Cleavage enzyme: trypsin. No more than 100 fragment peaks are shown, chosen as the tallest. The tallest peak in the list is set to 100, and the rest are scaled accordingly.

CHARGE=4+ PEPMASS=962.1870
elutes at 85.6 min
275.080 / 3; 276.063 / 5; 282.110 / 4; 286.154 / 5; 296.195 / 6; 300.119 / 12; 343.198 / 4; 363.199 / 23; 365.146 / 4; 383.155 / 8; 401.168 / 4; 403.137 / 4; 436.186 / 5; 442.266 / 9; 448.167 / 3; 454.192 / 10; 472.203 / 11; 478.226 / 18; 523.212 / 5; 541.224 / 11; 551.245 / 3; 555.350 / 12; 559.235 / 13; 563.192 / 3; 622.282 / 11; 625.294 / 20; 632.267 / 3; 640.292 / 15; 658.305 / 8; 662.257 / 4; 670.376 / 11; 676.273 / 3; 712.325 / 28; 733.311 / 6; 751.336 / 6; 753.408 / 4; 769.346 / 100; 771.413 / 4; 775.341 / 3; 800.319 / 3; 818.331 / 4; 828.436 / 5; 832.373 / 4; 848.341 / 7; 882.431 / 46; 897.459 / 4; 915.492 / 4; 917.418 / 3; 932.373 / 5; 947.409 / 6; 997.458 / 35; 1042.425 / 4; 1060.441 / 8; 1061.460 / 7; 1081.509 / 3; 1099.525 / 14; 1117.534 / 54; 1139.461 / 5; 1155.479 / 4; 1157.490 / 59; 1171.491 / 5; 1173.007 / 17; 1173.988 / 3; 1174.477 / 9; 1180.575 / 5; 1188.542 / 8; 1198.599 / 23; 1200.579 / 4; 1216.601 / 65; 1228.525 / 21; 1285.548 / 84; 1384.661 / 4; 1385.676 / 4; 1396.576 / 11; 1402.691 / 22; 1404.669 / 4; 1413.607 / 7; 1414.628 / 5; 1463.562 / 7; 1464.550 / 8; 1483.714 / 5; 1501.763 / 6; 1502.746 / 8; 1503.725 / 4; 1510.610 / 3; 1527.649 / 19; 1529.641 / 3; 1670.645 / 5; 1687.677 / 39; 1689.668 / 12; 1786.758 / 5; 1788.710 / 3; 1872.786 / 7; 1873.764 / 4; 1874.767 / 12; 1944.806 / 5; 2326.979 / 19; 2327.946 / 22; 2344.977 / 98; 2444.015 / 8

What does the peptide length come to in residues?
The peptide has 36 residues.

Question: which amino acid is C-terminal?
Arginine, i.e. R.

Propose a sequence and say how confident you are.
VTLQLDTGSSDVWVPDSTASVC(cam)NQGAC(cam)DLGSFDTSR
ID confidence: confident, 99%
Could also be: none

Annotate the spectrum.
- 275.080: internal-C(cam)N
- 276.063: internal-C(cam)D
- 282.110: internal-PDS-H2O
- 286.154: internal-VW
- 296.195: b3-H2O
- 300.119: internal-PDS
- 343.198: internal-TLQ
- 363.199: y3
- 401.168: internal-PDST
- 403.137: internal-C(cam)NQ
- 442.266: b4
- 472.203: internal-PDSTA
- 478.226: y4
- 555.350: b5
- 559.235: internal-PDSTAS
- 625.294: y5
- 670.376: b6
- 712.325: y6
- 751.336: y7-H2O
- 753.408: b7-H2O
- 769.346: y7
- 882.431: y8
- 897.459: b9-H2O
- 997.458: y9
- 1099.525: b11-H2O
- 1117.534: b11
- 1157.490: y10
- 1198.599: b12-H2O
- 1216.601: b12
- 1228.525: y11
- 1285.548: y12
- 1396.576: y13-NH3
- 1402.691: b13
- 1413.607: y13
- 1501.763: b14
- 1510.610: y14-NH3
- 1527.649: y14
- 1529.641: y29-NH3++
- 1670.645: y15-NH3
- 1687.677: y15
- 1786.758: y16
- 1873.764: y17
- 1944.806: y18
- 2326.979: y22-H2O
- 2327.946: y22-NH3
- 2344.977: y22

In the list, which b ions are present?
b4, b5, b6, b11, b12, b13 and b14.